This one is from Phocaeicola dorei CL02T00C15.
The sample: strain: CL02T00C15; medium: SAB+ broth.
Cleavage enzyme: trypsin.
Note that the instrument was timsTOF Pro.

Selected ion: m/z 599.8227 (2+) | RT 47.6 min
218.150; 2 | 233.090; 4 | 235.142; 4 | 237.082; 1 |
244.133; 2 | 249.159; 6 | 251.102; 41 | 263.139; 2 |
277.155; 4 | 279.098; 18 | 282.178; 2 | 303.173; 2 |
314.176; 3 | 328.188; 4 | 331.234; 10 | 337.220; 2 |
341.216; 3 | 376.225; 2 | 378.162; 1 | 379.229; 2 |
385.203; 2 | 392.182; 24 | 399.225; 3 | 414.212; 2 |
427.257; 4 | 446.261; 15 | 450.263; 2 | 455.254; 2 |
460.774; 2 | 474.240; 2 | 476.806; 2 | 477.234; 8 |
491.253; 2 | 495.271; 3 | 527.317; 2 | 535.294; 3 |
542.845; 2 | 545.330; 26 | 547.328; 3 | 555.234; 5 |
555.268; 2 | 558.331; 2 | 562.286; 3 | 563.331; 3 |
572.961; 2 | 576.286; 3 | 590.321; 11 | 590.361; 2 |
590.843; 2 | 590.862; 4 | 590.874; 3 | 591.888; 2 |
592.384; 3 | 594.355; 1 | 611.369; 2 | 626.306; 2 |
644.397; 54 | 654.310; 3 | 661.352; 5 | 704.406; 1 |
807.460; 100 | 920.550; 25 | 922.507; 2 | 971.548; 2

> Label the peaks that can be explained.
| m/z | ion |
|---|---|
| 218.15 | y2 +AK |
| 331.23 | y3 +L |
| 446.26 | y4 +D |
| 545.33 | y5 +V |
| 644.40 | y6 +V |
| 807.46 | y7 +Y |
| 920.55 | y8 +I |
| 460.77 | y8++ |
| 279.10 | b2 +DY |
| 392.18 | b3 +I |
| 654.31 | b5 +YV |
| 527.32 | y5-H2O |
| 251.10 | a2 |
| 235.14 | internal YV-CO |
| 249.16 | internal YI-CO |
| 263.14 | internal YV |
| 277.16 | internal YI |
| 328.19 | internal VDL |
| 376.23 | internal IYV |
| 399.23 | internal VDLA |
| 427.26 | internal VVDL |
| 477.23 | internal YVVD |

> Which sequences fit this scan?
DYIYVVDLAK
How sure: 0.99

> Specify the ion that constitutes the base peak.
The signal at m/z 807.460 corresponds to y7, namely the last 7 residues (YVVDLAK), charge 1+.

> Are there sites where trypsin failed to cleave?
No missed sites.

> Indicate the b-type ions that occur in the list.
b2, b3 and b5.